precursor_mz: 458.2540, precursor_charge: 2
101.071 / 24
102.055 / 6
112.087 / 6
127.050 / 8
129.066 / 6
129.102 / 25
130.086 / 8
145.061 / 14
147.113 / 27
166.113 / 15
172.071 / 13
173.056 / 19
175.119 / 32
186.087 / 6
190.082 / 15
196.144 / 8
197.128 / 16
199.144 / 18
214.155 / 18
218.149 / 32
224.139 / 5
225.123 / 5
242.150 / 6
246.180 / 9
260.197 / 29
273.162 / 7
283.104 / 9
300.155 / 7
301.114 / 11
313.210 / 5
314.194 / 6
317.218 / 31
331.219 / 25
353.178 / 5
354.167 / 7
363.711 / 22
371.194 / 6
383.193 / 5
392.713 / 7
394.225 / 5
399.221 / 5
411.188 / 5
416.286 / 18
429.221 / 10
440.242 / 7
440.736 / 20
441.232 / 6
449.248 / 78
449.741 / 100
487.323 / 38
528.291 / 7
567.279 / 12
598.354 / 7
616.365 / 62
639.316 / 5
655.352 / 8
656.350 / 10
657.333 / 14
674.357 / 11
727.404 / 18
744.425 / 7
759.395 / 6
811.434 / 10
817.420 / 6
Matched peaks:
| m/z | ion |
|---|---|
| 175.12 | y1 |
| 331.22 | y2 |
| 273.16 | y4^2+ |
| 674.36 | y5 |
| 394.23 | y6^2+ |
| 242.15 | b2 |
| 371.19 | b3 |
| 313.21 | y2-18 |
| 314.19 | y2-17 |
| 429.22 | y3-17 |
| 528.29 | y4-17 |
| 656.35 | y5-18 |
| 657.33 | y5-17 |
| 224.14 | b2-18 |
| 225.12 | b2-17 |
| 353.18 | b3-18 |
| 354.17 | b3-17 |
| 567.28 | b5-18 |
| 101.07 | a1 |
| 214.16 | a2 |
| 449.25 | precursor-18^2+ |
| 449.74 | precursor-17^2+ |
| 102.06 | Imm-E |
| 112.09 | Imm-R-17 |
Putative peptide: QIEVDRR (firm, 99%)
PTMs: none; Elemental formula: C37H66N14O13; Matched intensity: 41%; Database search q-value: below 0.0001
Likely co-fragmented peptide: DGQEAVVAK/2 at m/z 458.74, with y1 147.11, b2 173.06, y2 218.15, b3 301.11, y3 317.22, y4 416.29, y5 487.32, y6 616.37, y7 744.43

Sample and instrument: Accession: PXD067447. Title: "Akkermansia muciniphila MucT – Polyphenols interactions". The origin of the sample is Akkermansia muciniphila ATCC BAA-835. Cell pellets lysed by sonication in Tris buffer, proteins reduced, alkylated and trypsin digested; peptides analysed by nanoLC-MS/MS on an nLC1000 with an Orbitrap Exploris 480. The sample: strain: MucT (ATCC BAA-835); material: cells; medium: basal medium; treatment: vehicle control; time: 21 h. Digested with trypsin. Fragment spectra were generated by HCD and measured on Orbitrap Exploris 480.